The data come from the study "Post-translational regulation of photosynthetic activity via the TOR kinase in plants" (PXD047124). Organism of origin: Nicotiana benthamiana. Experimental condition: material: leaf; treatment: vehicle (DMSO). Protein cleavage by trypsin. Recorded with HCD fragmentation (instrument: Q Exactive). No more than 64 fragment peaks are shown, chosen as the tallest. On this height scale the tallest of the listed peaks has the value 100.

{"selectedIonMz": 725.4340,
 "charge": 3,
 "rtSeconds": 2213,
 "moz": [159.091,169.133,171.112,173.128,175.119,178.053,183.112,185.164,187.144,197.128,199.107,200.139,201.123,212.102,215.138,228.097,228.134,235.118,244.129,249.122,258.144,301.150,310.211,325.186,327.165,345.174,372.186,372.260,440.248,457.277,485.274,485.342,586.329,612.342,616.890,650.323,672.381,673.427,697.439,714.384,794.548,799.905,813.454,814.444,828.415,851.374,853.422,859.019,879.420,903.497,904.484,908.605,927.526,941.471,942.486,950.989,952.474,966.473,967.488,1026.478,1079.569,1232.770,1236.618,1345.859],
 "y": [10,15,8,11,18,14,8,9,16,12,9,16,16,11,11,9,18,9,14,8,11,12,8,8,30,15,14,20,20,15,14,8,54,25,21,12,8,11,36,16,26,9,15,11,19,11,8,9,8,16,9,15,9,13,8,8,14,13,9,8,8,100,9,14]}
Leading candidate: SGVTIASGGVLPNINPVLLPKK
Confidence: 0.90
Mods: none
Molecular formula: C99H172N26O28
Monoisotopic mass: 2173.2834 Da
Precursor error: -1.5 ppm
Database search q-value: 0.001
Observed mass: 2173.280 Da
Stretches of unproven order: S1-V3, A6-V10, P12-N15, P16-L18, P20-K22
Interpreted peaks: 244.129 b3, 258.144 int(GVT), 301.150 int(SGGV), 310.211 int(VLP), 325.186 int(LPN), 327.165 b4-H2O, 345.174 b4, 372.260 y3, 440.248 b5-H2O, 485.342 y4, 616.890 y11^2, 673.427 y12^2, 794.548 y7, 859.019 y17^2, 1232.770 y11, 1345.859 y12